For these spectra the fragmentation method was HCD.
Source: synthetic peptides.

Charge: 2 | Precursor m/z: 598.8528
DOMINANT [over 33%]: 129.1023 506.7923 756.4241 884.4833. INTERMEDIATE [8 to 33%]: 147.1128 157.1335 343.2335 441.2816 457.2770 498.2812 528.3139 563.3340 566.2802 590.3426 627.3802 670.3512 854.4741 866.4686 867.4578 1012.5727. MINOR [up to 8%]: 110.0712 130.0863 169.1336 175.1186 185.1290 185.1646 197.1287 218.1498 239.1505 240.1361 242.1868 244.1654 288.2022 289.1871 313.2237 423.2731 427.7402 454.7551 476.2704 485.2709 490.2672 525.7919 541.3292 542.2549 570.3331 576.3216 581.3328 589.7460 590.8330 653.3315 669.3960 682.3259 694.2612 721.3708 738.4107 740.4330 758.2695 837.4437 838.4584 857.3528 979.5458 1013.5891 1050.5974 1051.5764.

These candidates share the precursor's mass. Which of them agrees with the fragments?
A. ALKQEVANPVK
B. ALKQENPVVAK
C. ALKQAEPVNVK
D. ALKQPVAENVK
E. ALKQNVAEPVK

The answer is ALKQEVANPVK, option A. b and y ions with a match: 19 for A, 15 for B, 13 for C, 12 for D and 15 for E.

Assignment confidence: 0.99
What each peak is: 147.1128: y1 | 343.2335: y3 | 457.2770: y4 | 528.3139: y5 | 627.3802: y6 | 756.4241: y7 | 884.4833: y8 | 1012.5727: y9 | 506.7923: y9²⁺ | 563.3340: y10²⁺ | 185.1290: b2 | 313.2237: b3 | 441.2816: b4 | 669.3960: b6 | 740.4330: b7 | 854.4741: b8 | 427.7402: b8²⁺ | 476.2704: b9²⁺ | 1050.5974: b10 | 129.1023: y1-H2O | 130.0863: y1-NH3 | 738.4107: y7-H2O | 866.4686: y8-H2O | 867.4578: y8-NH3 | 498.2812: y9-NH3²⁺ | 423.2731: b4-H2O | 837.4437: b8-NH3 | 157.1335: a2 | 590.3426: precursor-NH3²⁺ | 169.1336: int(PV-CO) | 197.1287: int(PV) | 242.1868: int(LK) | 485.2709: int(KQEV)